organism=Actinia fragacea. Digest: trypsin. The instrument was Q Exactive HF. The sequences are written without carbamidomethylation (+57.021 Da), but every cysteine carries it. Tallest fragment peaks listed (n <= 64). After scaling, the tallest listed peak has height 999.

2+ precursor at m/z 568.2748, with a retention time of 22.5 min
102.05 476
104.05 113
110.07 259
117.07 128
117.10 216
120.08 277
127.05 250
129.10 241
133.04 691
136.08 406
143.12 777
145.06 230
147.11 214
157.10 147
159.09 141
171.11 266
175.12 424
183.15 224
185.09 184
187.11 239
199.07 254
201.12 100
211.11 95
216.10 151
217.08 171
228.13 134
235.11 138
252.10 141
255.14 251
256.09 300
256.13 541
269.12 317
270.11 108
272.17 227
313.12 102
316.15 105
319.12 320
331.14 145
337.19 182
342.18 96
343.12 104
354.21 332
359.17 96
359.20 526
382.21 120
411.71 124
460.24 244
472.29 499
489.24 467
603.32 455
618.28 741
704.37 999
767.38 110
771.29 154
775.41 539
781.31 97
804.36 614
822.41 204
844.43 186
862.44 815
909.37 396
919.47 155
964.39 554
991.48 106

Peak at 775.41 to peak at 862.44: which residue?
That is a gap of 87.03, so it matches serine (S) (residue mass 87.03).

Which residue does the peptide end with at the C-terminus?
Arginine, written R.

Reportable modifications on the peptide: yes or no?
No, nothing to report.

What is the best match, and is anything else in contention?
GSESATMLSPR
Confidence in the match: 99%

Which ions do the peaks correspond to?
| m/z | ion |
|---|---|
| 102.05 | imm. E |
| 104.05 | imm. M |
| 117.07 | a2 |
| 127.05 | b2-H2O |
| 145.06 | b2 |
| 175.12 | y1 |
| 255.14 | y2-NH3 |
| 256.09 | b3-H2O |
| 272.17 | y2 |
| 342.18 | y3-NH3 |
| 343.12 | b4-H2O |
| 359.20 | y3 |
| 472.29 | y4 |
| 603.32 | y5 |
| 704.37 | y6 |
| 775.41 | y7 |
| 844.43 | y8-H2O |
| 862.44 | y8 |
| 991.48 | y9 |

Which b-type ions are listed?
b2.